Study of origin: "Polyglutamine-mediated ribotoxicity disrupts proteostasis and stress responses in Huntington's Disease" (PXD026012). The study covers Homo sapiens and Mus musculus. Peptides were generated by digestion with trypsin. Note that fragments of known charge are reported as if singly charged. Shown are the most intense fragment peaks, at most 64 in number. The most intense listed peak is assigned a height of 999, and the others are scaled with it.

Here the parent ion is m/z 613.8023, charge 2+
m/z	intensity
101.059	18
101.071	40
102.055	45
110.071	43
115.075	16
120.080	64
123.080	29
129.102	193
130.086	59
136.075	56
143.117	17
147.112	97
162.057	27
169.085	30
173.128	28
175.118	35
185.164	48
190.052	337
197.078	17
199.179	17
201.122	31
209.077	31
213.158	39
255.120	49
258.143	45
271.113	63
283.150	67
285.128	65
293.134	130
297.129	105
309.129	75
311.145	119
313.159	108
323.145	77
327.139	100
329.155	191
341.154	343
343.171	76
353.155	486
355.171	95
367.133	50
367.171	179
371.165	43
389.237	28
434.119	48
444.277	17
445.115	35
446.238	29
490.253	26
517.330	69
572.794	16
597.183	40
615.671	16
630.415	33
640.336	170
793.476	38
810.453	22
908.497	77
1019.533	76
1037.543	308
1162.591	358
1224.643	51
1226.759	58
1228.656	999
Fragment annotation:
147.112 → y1+ +K
389.237 → y3+ +IE
517.330 → y4+ +K
630.415 → y5+ +I
793.476 → y6+ +Y
908.497 → y7+ +D
1037.543 → y8+ +E
190.052 → b1+ +(ac)-M(ox)
434.119 → b3+ +ED
597.183 → b4+ +Y
129.102 → y1-H2O+
130.086 → y1-NH3+
258.143 → y2-H2O+
446.238 → y7-NH3++
1019.533 → y8-H2O+
162.057 → a1+
102.055 → Imm-E
136.075 → Imm-Y
Best candidate: (ac)-M(ox)EDYIKIEK (very strong, 99%)
Elemental formula: C54H87N11O19S
Calculated mass: 1225.5900 Da
Mass error: +0.0 ppm
Explained intensity: 25%
Bond coverage: 7 of 8
From protein: Cyclin-dependent kinase 1 (Cdk1, P11440)
Residues: 1-9
Taxon: Mus musculus